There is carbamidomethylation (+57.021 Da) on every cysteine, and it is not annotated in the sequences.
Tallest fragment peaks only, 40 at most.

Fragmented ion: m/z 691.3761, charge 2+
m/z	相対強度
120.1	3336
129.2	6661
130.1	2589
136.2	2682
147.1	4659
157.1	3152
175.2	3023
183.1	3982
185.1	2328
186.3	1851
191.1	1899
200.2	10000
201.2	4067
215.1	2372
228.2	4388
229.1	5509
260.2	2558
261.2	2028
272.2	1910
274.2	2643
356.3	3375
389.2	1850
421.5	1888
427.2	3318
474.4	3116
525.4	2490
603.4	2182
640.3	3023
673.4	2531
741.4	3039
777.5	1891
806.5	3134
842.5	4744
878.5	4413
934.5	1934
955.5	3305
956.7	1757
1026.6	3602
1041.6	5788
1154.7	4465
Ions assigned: 147.1 y1 | 260.2 y2 | 525.4 y5 | 640.3 y6 | 741.4 y7 | 842.5 y8 | 955.5 y9 | 1026.6 y10 | 1154.7 y11 | 228.2 b2 | 356.3 b3 | 427.2 b4 | 129.2 y1-H2O | 200.2 a2 | 956.7 y9 M+1
Putative peptide: NLQAITTDGHAIK
Confidence: 0.99
Other possibilities: none in contention
Formula: C59H100N18O20
Calculated monoisotopic mass: 1380.7361 Da
Matched intensity: 46%
From protein: Phosphoenolpyruvate-protein phosphotransferase (ptsI, Q9WXI6)
Observed mass: 1380.738 Da

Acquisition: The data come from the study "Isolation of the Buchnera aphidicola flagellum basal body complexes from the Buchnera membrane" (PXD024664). The biological material was derived from Buchnera aphidicola str. APS (Acyrthosiphon pisum). Sample details: strain: APS (symbiont of Acyrthosiphon pisum); material: Buchnera cells isolated from pea aphids; host: Acyrthosiphon pisum line LSR1, 4th instar. Digestion of the proteins employed trypsin. The peptides were measured on Orbitrap Fusion. The fragment scans are low resolution (about ±0.5 m/z).